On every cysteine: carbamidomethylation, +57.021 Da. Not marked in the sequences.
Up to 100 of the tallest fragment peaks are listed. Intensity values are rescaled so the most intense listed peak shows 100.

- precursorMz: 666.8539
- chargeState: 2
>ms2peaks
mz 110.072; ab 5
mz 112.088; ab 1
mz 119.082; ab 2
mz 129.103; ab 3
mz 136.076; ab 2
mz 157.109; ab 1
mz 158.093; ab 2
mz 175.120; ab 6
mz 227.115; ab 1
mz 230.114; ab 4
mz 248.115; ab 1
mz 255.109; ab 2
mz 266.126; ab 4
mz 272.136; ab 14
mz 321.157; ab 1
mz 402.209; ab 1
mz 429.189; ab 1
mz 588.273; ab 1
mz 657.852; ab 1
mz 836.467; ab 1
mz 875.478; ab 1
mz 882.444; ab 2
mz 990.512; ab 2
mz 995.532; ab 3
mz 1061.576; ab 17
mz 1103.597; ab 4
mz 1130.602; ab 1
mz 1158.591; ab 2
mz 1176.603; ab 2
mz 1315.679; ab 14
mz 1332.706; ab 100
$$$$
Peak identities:
mz,ion
175.120,y1
836.467,y7
1061.576,y9
1176.603,y10
272.136,b2
882.444,b8
995.532,b9
1158.591,b10
157.109,y1-18
158.093,y1-17
321.157,y2-17
255.109,b2-17
1130.602,a10
657.852,precursor-18^2+
1332.706,precursor
112.088,imm. R-17
136.076,imm. Y
Call: RDPQASLNLYR
ID confidence: confident
Modifications: none
Formula: C57H93N19O18
Intensity explained: 78%
Bonds covered: 6 of 10
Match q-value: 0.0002
Source protein: Glutamate--tRNA ligase (gltX, A0ABY3YZH6)
Residues: 262-272
Measured neutral mass: 1331.693 Da
Stretches of unproven order: P3-Q4, A5-N8

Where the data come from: This sample is of Streptomyces rimosus subsp. rimosus origin. Conditions of this sample: material: cells. Enzyme: trypsin. Recorded on Q Exactive HF. Multiply charged fragments may be listed at their singly charged m/z, since the data were charge-deconvoluted.